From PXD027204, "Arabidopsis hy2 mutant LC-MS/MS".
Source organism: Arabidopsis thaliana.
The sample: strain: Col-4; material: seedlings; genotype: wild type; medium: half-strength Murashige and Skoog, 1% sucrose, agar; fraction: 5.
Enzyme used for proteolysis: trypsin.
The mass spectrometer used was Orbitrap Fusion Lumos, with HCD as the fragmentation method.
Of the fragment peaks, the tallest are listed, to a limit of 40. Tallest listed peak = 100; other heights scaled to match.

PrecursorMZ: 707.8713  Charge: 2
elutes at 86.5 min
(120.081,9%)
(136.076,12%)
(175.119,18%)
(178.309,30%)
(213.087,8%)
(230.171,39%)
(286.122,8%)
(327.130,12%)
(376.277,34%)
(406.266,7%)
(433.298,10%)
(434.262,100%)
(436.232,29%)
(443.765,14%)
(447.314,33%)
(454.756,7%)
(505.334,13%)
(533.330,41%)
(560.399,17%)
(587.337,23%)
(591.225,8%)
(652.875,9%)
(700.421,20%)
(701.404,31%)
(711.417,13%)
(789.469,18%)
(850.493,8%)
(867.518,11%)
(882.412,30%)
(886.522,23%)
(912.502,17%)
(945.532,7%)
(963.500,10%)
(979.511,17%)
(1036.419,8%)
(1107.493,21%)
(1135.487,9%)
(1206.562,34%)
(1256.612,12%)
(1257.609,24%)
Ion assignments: 175.119 y1 | 436.232 y3 | 882.412 y7 | 434.262 b2 | 533.330 b3 | 979.511 b7 | 406.266 a2 | 505.334 a3 | 120.081 immonium F | 230.171 cleaved tag
Putative IDs:
- [TMT6plex]-GFVPFSDNFR	90%
Modified residues: a TMT 6/10/11-plex tag on the N-terminus; Monoisotopic mass: 1413.7244 Da; Matched intensity: 38%; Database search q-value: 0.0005; Residues the ladder does not order: G1-F2, P4-D7, N8-F9